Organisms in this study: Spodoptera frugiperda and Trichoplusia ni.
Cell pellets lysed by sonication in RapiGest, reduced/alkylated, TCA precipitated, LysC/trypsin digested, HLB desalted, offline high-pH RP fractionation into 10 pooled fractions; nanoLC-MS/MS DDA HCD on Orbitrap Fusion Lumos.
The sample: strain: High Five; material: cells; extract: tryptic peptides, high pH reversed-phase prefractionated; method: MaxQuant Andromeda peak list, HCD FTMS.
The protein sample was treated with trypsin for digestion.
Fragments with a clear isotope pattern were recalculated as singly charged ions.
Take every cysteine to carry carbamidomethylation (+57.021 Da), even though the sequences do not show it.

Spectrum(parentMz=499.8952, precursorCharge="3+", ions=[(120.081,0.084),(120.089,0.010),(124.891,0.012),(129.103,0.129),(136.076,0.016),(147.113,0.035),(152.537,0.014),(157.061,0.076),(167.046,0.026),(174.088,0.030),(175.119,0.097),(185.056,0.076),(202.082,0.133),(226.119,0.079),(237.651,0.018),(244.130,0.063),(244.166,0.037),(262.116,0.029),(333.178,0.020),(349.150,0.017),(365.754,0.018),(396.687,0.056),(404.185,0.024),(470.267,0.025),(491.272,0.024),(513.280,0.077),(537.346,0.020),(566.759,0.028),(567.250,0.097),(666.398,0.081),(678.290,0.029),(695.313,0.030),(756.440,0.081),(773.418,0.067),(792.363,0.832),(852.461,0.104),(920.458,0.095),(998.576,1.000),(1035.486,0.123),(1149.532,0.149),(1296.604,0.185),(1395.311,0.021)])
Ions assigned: 120.08 is F immonium | 136.08 is Y immonium | 174.09 is a2 | 175.12 is y1 | 185.06 is b2-NH3 | 202.08 is b2 | 226.12 is internal PQ | 244.13 is internal DK | 349.15 is b3 | 396.69 is y6++ | 404.19 is y3 | 566.76 is y9-NH3++ | 567.25 is y4 | 678.29 is y5-NH3 | 695.31 is y5 | 792.36 is y6 | 920.46 is y7 | 1035.49 is y8 | 1149.53 is y9 | 1296.60 is y10
Possible sequences:
1. SNFNDKPQYNDR 0.99
PTMs: none
Precursor error: -0.4 ppm
Explained intensity: 54%
Cleavages seen: 9 of 11
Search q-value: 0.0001
Protein's organism: Trichoplusia ni
Measured neutral mass: 1496.664 Da
Order not fixed by the main ion series: S1-N2, N10-D11